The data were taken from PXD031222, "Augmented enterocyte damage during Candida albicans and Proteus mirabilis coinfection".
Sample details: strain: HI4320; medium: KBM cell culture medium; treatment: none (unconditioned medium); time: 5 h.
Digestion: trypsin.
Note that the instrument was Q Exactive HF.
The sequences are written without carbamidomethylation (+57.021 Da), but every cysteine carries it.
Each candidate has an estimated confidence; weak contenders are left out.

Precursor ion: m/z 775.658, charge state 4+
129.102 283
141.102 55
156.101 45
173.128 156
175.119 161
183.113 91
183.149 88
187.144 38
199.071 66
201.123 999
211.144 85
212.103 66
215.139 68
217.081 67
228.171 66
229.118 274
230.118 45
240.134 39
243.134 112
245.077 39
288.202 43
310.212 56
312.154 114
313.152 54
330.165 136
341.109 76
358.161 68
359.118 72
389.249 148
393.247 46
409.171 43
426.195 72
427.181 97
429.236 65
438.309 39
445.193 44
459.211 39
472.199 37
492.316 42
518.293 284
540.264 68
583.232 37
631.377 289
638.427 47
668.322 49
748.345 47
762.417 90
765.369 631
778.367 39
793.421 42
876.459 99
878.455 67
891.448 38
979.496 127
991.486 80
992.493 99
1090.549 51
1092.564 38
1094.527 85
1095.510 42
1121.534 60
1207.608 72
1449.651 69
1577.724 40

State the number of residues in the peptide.
Length: 27 residues.

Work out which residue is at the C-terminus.
R (arginine).

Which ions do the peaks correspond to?
a2 201.123
y5 631.377
y4 518.293
b2 229.118
y1 175.119
y3 389.249
a3 330.165
internal LE 243.134
y8 13C 992.493
y7 876.459
b4-H2O 427.181
y6 762.417
internal PI-CO 183.149
internal PI 211.144
y8 991.486
y12 1449.651
b3 358.161
internal TL 215.139
b5-H2O 540.264
internal ES 217.081
internal VK 228.171
internal ES-H2O 199.071
internal SIEV 429.236
internal PIV 310.212
y9 1090.549
internal PIVTVK 638.427
b2 13C 230.118
b4 445.193
y2 288.202
internal DE 245.077
internal ESIE 459.211
internal VKPI 438.309
internal TL-CO 187.144

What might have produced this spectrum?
{"DLESIEVVKPIVTVKDEDVDNMLETLR": 0.99}

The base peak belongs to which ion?
Identity of m/z 201.123: a2 - the first 2 residues (DL), charge 1+, minus CO.